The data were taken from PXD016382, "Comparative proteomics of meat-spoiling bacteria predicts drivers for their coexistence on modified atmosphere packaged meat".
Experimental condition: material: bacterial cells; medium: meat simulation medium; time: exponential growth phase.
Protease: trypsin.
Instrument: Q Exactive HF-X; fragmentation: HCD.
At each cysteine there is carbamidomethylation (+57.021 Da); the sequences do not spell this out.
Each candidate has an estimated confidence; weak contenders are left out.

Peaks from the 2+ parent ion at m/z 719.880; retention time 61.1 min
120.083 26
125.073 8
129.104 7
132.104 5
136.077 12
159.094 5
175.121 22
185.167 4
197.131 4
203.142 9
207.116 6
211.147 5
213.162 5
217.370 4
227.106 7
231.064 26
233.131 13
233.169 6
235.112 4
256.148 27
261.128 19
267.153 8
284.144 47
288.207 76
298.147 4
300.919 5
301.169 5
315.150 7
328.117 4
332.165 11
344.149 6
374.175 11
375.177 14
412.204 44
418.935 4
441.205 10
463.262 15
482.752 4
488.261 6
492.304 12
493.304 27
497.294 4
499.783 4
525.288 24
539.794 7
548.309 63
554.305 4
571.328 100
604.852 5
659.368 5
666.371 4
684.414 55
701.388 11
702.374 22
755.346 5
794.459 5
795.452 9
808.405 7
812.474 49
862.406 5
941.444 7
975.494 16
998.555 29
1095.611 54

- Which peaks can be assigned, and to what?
  175.121: y1 +R
288.207: y2 +L
571.328: y5 +PAD
684.414: y6 +L
812.474: y7 +Q
998.555: y8 +W
499.783: y8++
1095.611: y9 +P
548.309: y9++
604.852: y10++ +L
231.064: b2 +N(+0.98)D
344.149: b3 +L
441.205: b4 +P
755.346: b6 +WQ
554.305: y5-NH3
794.459: y7-H2O
795.452: y7-NH3
539.794: y9-NH3++
211.147: int(LP)
256.148: int(PW-CO)
284.144: int(PW)
315.150: int(WQ)
412.204: int(PWQ)
525.288: int(LPWQ)
159.094: imm(W)

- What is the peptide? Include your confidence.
  N(+0.98)DLPWQLPADLR
Est. probability: 98%

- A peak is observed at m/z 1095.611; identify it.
  The m/z 1095.611 peak is y9, meaning the last 9 residues (PWQLPADLR), charge 1+.